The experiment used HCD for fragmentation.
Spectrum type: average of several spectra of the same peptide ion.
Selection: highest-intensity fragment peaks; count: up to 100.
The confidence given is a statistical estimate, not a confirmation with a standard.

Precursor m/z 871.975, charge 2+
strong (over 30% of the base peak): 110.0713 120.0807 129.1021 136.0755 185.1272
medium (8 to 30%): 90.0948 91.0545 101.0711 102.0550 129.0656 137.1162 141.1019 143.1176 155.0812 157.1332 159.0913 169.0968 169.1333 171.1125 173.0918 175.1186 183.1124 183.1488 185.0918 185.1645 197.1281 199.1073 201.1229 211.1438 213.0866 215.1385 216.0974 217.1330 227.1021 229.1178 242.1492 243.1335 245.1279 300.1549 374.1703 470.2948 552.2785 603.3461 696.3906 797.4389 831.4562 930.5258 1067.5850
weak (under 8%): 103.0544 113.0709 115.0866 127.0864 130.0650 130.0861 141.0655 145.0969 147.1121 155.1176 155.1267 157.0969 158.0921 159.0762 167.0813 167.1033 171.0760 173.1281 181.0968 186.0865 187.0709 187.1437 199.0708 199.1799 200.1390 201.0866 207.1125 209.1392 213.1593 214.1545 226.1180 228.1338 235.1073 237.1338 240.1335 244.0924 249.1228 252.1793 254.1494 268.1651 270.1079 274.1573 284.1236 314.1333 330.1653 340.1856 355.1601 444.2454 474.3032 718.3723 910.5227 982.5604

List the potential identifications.
GLFTSGIHVLDELSVR
Est. probability: 0.99

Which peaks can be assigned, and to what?
120.08 = imm F | 110.07 = imm H | 175.12 = y1 | 143.12 = a2 | 603.35 = y5 | 171.11 = b2 | 102.06 = imm E | 831.46 = y7 | 930.53 = y8 | 1067.59 = y9 | 474.30 = y4 | 718.37 = y6 | 158.09 = y1-NH3 | 330.17 = internal-ELS

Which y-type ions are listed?
y1, y4, y5, y6, y7, y8 and y9.

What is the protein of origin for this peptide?
Multifunctional conjugation protein TraI (traI, P14565), residues 378 to 393.

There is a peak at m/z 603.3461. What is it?
The ion y5 accounts for m/z 603.3461: the last 5 residues (ELSVR), charge 1+.

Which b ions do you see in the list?
b2.